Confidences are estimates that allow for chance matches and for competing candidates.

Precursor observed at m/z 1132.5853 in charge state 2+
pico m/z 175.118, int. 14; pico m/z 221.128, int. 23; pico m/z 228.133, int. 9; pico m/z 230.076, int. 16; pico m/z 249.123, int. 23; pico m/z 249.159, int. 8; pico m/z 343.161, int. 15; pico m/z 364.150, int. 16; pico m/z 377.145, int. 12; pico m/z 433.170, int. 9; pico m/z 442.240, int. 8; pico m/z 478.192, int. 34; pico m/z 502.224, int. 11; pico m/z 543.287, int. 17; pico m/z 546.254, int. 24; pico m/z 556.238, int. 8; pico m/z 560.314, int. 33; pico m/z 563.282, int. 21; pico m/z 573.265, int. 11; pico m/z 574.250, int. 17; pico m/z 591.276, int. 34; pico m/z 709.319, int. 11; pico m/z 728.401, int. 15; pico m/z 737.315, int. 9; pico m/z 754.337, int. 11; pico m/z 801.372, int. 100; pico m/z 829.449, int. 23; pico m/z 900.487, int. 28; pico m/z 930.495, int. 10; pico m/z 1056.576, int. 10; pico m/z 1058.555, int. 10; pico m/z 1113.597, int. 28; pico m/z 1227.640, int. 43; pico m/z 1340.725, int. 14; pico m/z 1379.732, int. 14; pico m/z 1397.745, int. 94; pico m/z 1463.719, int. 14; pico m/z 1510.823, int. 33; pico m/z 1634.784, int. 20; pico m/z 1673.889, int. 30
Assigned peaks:
* 442.240 = y4+
* 543.287 = y5+
* 728.401 = y6+
* 829.449 = y7+
* 900.487 = y8+
* 1056.576 = y10+
* 1113.597 = y11+
* 1227.640 = y12+
* 1340.725 = y13+
* 1397.745 = y14+
* 1510.823 = y15+
* 1673.889 = y16+
* 249.123 = b2+
* 364.150 = b3+
* 478.192 = b4+
* 591.276 = b5+
* 754.337 = b6+
* 1379.732 = y14-H2O+
* 573.265 = b5-H2O+
* 574.250 = b5-NH3+
* 737.315 = b6-NH3+
* 221.128 = a2+
* 563.282 = a5+
* 228.133 = int(NI)
* 230.076 = int(DN)
* 343.161 = int(DNI)
* 377.145 = int(FDN)
Peptide: TFDNIYIGINGGVATK[+57.0215]TTGHK, probability 0.90
Elemental formula: C100H158N28O32; Calculated monoisotopic mass: 2263.1597 Da; Mass error: -1.6 ppm; Cleavages seen: 15 of 20; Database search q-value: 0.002

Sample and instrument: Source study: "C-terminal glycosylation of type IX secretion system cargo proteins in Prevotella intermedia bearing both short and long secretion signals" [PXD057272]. Taxon: Prevotella intermedia ATCC 25611 = DSM 20706. Cleavage enzyme: trypsin. Which instrument? Orbitrap Fusion Lumos.